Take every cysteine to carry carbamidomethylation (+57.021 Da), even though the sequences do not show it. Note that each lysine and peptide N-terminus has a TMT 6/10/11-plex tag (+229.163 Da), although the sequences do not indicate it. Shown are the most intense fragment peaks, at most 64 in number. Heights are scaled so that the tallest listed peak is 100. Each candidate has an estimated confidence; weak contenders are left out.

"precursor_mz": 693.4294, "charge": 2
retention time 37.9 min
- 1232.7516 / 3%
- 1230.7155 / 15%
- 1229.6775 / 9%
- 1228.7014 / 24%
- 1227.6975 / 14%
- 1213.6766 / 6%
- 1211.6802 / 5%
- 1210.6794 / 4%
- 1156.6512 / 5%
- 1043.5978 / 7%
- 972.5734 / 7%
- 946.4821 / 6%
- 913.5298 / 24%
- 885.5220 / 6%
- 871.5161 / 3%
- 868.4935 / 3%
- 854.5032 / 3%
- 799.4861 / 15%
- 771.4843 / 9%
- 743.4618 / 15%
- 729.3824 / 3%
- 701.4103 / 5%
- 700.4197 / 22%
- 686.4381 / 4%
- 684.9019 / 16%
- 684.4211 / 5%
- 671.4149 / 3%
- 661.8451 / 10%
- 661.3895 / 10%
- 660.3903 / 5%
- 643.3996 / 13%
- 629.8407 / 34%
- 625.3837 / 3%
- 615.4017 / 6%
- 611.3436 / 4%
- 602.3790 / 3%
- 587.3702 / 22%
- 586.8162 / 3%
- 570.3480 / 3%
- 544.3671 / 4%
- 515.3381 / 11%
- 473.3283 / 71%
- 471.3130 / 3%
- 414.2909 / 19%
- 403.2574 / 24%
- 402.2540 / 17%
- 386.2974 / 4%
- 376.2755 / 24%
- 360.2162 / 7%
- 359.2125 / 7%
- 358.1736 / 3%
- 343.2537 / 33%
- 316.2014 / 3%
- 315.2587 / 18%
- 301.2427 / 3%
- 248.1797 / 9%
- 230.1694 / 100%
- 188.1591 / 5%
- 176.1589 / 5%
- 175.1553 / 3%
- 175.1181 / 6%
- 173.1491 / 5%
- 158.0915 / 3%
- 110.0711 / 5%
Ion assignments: 376.2755 = y1 | 473.3283 = y2 | 587.3702 = y3 | 686.4381 = y4 | 743.4618 = y5 | 871.5161 = y6 | 972.5734 = y7 | 1043.5978 = y8 | 343.2537 = b1 | 414.2909 = b2 | 515.3381 = b3 | 643.3996 = b4 | 700.4197 = b5 | 799.4861 = b6 | 913.5298 = b7 | 570.3480 = y3-NH3 | 625.3837 = b4-H2O | 315.2587 = a1 | 386.2974 = a2 | 615.4017 = a4 | 684.4211 = parent-H2O^2 | 358.1736 = ATQG internal | 230.1694 = cleaved tag
Rank 1: LATQGVNPK 99%
Modifications: only the fixed ones
Monoisotopic mass: 1384.8444 Da
Precursor error: -0.1 ppm
Matched intensity: 58%
Cleavages seen: 8 of 8
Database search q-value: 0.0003
Peptide ends: one end was not made by the enzyme
Stretches of unproven order: none

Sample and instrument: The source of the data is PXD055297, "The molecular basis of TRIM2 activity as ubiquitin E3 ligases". Organisms in this study: Homo sapiens and Mus musculus. Protein cleavage by trypsin. The fragments were produced by HCD.